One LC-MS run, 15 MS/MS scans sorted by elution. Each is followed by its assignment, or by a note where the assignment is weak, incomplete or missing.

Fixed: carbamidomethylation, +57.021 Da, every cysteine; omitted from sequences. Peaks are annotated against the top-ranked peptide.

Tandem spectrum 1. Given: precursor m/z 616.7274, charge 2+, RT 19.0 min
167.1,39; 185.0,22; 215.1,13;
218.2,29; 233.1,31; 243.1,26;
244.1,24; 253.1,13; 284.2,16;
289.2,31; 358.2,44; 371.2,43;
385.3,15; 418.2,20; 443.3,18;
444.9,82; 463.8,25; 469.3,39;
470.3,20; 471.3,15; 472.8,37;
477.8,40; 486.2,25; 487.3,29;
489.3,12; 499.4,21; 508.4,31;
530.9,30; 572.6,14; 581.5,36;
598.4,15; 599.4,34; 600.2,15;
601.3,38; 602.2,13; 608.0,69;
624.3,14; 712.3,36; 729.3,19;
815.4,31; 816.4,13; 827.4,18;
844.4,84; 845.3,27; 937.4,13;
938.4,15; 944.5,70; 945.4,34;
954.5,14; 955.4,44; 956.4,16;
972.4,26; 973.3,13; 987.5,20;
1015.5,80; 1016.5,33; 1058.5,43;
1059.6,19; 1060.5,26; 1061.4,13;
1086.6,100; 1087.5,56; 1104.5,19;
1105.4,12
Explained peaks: [(233.1, "a2"), (243.1, "b2-H2O"), (358.2, "y3"), (371.2, "b3-H2O"), (486.2, "b4-H2O"), (487.3, "y4"), (601.3, "y5"), (602.2, "y5 isotope"), (608.0, "parent-H2O²⁺"), (729.3, "y6"), (827.4, "y7-NH3"), (844.4, "y7"), (845.3, "y7 isotope"), (972.4, "y8"), (973.3, "y8 isotope")]
Proposed peptide: EMQDQNEHDS (confidence 95%)
Error: -0.7 ppm
Intensity explained: 26%
Backbone bonds with an ion: 6 of 9
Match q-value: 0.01

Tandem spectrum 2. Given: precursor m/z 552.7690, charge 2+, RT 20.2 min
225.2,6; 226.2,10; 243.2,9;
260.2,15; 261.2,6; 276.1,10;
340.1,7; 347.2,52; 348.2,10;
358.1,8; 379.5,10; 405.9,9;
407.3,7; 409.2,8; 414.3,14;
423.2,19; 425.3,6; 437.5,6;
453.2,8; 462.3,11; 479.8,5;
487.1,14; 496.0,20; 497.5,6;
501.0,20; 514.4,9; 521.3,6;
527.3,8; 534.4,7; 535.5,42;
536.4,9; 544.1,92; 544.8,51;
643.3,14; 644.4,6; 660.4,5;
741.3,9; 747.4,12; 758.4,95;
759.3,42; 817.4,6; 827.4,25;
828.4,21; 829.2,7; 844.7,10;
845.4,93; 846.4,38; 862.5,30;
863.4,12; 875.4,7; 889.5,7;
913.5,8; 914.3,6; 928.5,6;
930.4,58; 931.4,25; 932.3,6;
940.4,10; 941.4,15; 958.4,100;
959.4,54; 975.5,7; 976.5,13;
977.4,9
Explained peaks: [(225.2, "b2-H2O"), (226.2, "b2-NH3"), (243.2, "b2 or y2-NH3"), (260.2, "y2"), (340.1, "b3-H2O"), (347.2, "y3"), (358.1, "b3"), (462.3, "y4"), (479.8, "b8²⁺"), (496.0, "y8²⁺"), (514.4, "b4"), (544.1, "parent-H2O²⁺"), (643.3, "b5"), (644.4, "b5 isotope"), (741.3, "b6-NH3"), (747.4, "y6"), (758.4, "b6"), (759.3, "b6 isotope"), (817.4, "a7"), (827.4, "b7-H2O"), (845.4, "b7"), (846.4, "b7 isotope"), (862.5, "y7"), (863.4, "y7 isotope"), (940.4, "b8-H2O"), (941.4, "b8-NH3"), (958.4, "b8"), (959.4, "b8 isotope")]
Proposed peptide: NQDREDSLK (confidence 95%)
Error: +2.5 ppm
Intensity explained: 63%
Backbone bonds with an ion: 8 of 8
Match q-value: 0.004

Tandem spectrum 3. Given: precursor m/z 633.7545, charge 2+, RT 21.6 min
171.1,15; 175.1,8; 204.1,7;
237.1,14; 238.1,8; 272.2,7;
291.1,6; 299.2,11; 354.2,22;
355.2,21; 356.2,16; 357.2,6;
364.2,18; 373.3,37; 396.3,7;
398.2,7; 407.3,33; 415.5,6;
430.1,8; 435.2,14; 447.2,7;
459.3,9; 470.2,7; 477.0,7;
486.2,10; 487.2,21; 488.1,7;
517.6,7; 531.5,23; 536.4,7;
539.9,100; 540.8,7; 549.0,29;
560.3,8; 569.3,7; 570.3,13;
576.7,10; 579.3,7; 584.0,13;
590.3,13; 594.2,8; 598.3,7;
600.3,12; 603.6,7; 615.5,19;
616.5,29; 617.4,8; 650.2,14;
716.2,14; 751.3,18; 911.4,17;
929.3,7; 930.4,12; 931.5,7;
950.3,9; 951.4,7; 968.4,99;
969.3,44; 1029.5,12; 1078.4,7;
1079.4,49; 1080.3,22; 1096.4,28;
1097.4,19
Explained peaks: nothing assigned
Proposed peptide: unidentified

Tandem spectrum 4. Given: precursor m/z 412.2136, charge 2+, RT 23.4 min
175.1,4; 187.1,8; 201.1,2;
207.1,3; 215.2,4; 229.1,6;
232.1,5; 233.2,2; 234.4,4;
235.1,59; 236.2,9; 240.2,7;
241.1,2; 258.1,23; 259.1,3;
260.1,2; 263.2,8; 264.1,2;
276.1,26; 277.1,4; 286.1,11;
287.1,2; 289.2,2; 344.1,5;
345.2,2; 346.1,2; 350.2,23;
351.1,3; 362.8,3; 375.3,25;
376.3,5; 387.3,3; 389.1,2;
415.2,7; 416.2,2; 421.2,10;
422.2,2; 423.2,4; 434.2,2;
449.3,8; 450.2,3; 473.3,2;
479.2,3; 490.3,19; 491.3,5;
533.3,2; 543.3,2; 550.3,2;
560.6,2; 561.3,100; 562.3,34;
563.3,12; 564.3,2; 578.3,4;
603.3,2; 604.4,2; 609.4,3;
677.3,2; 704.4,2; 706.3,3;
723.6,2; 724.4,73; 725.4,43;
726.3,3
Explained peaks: [(235.1, "a2"), (258.1, "y2-H2O"), (263.2, "b2"), (276.1, "y2"), (375.3, "y3"), (376.3, "y3 isotope"), (421.2, "a4"), (449.3, "b4"), (450.2, "b4 isotope"), (490.3, "y4"), (491.3, "y4 isotope"), (543.3, "y5-H2O"), (561.3, "y5"), (562.3, "y5 isotope"), (677.3, "b6"), (706.3, "y6-H2O"), (724.4, "y6"), (725.4, "y6 isotope")]
Proposed peptide: VYADVEK (confidence 95%)
Error: +0.4 ppm
Intensity explained: 71%
Backbone bonds with an ion: 6 of 6
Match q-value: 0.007

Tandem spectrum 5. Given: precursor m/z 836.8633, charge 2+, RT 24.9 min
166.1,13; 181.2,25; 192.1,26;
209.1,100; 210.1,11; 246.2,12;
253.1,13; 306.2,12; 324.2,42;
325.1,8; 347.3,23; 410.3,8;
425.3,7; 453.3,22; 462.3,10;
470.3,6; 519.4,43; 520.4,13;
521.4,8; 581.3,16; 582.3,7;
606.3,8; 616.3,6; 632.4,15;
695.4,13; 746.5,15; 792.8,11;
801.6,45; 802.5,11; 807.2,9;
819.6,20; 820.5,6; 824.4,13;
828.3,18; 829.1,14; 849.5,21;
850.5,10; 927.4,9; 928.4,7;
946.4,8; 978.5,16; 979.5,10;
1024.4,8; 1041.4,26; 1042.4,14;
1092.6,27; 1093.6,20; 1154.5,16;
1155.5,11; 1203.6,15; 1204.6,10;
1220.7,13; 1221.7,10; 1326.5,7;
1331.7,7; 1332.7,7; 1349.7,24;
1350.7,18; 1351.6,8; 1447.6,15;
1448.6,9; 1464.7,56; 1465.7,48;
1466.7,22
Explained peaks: nothing assigned
Proposed peptide: no reliable match

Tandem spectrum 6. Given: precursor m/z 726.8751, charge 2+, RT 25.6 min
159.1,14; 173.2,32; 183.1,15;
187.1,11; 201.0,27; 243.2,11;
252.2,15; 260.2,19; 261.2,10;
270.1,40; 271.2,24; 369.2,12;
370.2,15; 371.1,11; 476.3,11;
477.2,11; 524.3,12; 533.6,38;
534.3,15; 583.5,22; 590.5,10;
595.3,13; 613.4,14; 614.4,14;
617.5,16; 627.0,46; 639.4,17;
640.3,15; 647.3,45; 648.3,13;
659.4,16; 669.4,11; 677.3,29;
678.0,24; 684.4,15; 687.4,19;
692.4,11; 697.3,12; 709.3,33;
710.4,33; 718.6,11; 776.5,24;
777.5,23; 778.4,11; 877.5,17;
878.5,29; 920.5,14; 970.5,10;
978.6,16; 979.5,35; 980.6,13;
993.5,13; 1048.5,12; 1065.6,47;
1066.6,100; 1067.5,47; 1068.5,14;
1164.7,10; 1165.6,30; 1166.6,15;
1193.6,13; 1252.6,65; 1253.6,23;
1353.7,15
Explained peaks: nothing assigned
Proposed peptide: not identified

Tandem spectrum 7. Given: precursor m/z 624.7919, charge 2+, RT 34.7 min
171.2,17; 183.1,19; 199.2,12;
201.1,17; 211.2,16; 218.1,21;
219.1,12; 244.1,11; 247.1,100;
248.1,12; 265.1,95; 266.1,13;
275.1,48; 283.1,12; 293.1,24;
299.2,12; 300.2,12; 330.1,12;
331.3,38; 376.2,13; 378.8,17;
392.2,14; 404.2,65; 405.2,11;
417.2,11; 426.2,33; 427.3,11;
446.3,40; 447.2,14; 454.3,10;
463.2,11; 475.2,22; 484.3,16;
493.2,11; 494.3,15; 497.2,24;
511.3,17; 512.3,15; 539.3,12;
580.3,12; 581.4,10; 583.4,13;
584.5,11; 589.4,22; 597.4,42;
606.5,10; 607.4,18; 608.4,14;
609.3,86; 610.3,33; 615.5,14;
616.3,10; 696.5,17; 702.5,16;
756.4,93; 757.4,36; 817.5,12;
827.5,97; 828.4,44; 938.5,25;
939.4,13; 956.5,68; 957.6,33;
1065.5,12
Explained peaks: [(218.1, "y2"), (265.1, "a2"), (275.1, "b2-H2O"), (293.1, "b2"), (331.3, "y3"), (378.8, "y6²⁺"), (404.2, "b3-H2O"), (405.2, "b3-H2O isotope"), (446.3, "y4"), (447.2, "y4 isotope"), (475.2, "b4-H2O"), (493.2, "b4"), (609.3, "y5"), (610.3, "y5 isotope"), (756.4, "y6"), (757.4, "y6 isotope"), (827.5, "y7"), (828.4, "y7 isotope"), (938.5, "y8-H2O"), (939.4, "y8-H2O isotope"), (956.5, "y8"), (957.6, "y8 isotope")]
Proposed peptide: EYEAFYDLAK (confidence 98%)
Error: -1.4 ppm
Intensity explained: 57%
Backbone bonds with an ion: 7 of 9
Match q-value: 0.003

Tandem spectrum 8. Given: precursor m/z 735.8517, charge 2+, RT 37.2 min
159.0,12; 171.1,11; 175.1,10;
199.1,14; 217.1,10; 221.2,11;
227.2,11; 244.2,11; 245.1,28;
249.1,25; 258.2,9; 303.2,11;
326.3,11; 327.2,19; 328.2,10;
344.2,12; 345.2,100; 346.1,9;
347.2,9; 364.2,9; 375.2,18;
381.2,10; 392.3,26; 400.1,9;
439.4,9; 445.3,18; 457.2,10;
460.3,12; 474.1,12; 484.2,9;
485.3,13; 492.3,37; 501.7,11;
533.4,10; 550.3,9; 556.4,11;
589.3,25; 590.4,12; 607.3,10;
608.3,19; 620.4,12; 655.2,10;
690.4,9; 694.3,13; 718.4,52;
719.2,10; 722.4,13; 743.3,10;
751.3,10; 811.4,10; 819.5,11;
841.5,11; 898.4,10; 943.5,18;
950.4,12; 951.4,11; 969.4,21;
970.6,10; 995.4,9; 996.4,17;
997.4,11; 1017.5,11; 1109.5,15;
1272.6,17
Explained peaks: nothing assigned
Proposed peptide: none found

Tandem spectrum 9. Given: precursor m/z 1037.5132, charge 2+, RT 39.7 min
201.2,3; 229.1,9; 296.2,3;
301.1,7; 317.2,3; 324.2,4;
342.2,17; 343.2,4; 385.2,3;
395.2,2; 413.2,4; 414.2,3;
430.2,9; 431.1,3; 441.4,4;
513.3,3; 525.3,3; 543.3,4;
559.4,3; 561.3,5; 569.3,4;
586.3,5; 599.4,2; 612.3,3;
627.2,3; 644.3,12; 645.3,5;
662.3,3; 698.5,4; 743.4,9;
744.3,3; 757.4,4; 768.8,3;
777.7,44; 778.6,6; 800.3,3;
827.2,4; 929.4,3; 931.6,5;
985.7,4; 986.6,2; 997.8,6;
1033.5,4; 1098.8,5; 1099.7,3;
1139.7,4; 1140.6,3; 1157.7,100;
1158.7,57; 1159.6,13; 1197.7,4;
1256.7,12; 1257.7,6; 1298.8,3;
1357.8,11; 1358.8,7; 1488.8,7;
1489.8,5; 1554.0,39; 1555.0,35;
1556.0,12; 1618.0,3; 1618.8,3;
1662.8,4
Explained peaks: nothing assigned
Proposed peptide: unknown

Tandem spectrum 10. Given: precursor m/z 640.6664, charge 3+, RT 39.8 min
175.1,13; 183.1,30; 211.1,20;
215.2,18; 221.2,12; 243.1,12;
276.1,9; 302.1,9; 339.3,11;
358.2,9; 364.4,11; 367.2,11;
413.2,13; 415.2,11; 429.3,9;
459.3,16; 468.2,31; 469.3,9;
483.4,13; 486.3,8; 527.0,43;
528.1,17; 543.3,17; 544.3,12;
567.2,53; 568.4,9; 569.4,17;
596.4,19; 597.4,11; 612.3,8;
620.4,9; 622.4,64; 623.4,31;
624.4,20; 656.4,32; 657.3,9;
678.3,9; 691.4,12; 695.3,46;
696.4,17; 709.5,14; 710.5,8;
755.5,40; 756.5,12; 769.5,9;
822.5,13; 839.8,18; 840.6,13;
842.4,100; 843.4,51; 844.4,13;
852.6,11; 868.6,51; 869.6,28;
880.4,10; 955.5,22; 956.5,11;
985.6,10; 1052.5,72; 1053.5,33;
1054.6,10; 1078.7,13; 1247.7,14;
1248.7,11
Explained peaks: [(175.1, "y1"), (215.2, "a2"), (243.1, "b2"), (459.3, "y4 or b4"), (468.2, "b8²⁺"), (567.2, "y9²⁺"), (596.4, "y5"), (691.4, "y6-H2O"), (709.5, "y6"), (710.5, "y6 isotope"), (822.5, "y7"), (839.8, "y14²⁺"), (985.6, "y8"), (1247.7, "y10"), (1248.7, "y10 isotope")]
Proposed peptide: LETDTIDFYLLHGLNR (confidence 90%)
Error: -0.8 ppm
Intensity explained: 20%
Backbone bonds with an ion: 8 of 15
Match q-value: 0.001

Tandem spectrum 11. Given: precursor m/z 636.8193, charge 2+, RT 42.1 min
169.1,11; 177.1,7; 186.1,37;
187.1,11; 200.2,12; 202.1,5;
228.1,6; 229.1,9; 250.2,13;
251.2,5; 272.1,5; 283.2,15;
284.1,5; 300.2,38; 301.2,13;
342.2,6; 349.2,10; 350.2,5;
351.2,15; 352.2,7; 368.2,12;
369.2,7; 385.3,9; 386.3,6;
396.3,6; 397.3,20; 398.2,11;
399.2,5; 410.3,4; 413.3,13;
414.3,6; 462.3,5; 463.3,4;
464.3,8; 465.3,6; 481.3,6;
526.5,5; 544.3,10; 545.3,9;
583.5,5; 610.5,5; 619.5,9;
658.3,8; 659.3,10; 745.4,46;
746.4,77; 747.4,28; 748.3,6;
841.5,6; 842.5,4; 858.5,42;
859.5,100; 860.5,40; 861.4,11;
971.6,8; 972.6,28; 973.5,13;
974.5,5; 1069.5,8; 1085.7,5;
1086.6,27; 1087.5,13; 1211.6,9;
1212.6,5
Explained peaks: nothing assigned
Proposed peptide: no reliable match

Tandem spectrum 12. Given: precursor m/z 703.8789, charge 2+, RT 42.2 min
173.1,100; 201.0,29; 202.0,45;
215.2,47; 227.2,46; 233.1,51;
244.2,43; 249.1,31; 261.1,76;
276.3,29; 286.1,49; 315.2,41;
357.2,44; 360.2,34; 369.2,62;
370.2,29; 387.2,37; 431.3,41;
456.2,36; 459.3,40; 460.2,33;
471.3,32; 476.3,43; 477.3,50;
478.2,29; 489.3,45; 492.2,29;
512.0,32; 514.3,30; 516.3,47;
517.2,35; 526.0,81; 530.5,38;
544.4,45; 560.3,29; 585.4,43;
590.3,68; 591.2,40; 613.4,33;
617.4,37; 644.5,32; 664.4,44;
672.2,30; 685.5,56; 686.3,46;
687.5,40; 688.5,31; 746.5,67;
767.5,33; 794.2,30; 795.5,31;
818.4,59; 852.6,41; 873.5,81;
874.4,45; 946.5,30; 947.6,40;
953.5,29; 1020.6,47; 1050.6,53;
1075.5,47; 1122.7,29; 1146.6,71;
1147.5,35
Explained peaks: nothing assigned
Proposed peptide: none found

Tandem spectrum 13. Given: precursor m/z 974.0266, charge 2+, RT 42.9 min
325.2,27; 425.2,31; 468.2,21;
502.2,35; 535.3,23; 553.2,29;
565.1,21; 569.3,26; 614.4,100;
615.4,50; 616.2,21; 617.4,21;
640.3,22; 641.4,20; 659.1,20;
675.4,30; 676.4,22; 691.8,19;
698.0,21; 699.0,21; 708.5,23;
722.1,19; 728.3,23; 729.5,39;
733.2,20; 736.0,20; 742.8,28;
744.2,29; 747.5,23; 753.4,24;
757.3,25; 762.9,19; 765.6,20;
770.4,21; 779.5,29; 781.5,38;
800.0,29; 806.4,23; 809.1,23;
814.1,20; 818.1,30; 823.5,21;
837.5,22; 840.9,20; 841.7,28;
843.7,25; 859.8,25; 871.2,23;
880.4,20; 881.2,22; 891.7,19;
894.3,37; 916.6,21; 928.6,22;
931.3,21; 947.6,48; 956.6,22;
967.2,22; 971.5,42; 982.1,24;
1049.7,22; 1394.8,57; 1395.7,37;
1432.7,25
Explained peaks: nothing assigned
Proposed peptide: no peptide assigned

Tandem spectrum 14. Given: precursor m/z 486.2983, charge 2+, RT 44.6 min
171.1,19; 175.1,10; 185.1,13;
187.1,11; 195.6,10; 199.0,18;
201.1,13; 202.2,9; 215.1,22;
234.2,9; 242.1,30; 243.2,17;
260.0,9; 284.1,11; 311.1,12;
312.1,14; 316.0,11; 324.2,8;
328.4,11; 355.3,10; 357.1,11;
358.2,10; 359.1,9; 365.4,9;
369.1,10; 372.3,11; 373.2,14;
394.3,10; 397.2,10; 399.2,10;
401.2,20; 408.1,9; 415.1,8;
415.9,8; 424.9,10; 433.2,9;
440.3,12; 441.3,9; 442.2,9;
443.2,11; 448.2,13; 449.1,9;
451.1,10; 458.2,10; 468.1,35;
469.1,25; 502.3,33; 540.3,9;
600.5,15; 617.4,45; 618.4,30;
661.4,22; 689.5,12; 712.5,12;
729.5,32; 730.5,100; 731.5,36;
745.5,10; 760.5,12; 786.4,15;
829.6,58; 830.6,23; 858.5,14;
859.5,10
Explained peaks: nothing assigned
Proposed peptide: no confident match

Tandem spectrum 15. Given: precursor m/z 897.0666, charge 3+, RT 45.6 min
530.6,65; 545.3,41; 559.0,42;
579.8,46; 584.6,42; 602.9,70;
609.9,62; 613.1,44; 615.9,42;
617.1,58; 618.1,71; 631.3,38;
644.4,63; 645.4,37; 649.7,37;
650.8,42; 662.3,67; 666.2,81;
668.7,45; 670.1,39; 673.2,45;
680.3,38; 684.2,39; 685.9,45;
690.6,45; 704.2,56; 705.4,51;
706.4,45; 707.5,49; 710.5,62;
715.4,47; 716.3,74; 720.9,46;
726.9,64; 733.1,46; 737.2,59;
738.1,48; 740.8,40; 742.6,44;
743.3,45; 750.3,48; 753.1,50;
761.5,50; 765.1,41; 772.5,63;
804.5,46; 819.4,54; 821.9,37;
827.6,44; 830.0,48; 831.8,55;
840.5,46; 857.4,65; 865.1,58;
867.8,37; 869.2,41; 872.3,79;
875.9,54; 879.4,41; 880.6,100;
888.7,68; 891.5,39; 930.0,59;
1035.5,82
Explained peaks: nothing assigned
Proposed peptide: no peptide assigned

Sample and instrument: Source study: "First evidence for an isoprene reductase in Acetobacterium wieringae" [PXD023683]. Sample conditions: organism: enrichment culture (Acetobacterium wieringae and Comamonas sp.); material: cells; medium: H2/bicarbonate minimal medium; treatment: isoprene; time: 10 days. Digestion protease: trypsin. Mass spectrometer Orbitrap Fusion Lumos, fragmentation HCD. Fragment masses are of low resolution, good to about 0.5 m/z.